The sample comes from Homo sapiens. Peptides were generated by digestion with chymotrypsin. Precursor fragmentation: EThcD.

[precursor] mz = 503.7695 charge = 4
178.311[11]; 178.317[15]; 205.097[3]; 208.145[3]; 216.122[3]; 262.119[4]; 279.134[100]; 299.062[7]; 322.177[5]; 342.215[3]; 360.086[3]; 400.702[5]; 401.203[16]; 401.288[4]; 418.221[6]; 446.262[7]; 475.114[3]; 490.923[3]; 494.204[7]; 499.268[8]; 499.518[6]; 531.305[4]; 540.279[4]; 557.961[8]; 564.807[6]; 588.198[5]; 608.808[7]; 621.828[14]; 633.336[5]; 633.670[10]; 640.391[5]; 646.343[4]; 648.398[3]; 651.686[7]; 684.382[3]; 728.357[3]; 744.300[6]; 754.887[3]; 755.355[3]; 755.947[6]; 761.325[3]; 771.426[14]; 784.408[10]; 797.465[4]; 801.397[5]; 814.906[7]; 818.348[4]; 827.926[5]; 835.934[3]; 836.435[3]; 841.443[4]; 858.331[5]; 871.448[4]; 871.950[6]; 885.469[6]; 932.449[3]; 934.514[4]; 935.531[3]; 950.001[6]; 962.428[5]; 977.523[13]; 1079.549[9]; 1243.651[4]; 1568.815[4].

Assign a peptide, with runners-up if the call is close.
EIVSIPDNHGHIDPSLRL [0.99]

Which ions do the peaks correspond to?
y3 (401.288); y13+++ (490.923); y15++ (835.934); z6 (684.382); z7 (797.465); z10++ (564.807); z11++ (621.828); z14++ (784.408); z15++ (827.926); c4 (446.262); c7 (771.426); c8 (885.469); c10 (1079.549); c10++ (540.279); c11++ (608.808); c15++ (814.906); c16++ (871.448); c17+++ (633.336); z8+H (935.531); z11+H (1243.651); z14+H (1568.815); prec-H2O++++ (499.268); prec-NH3++++ (499.518); c17+++ isotope (633.670); y15++ isotope (836.435); c16++ isotope (871.950)

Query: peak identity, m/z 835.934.
Peak m/z 835.934 -> y15++: the last 15 residues (SIPDNHGHIDPSLRL), charge 2+.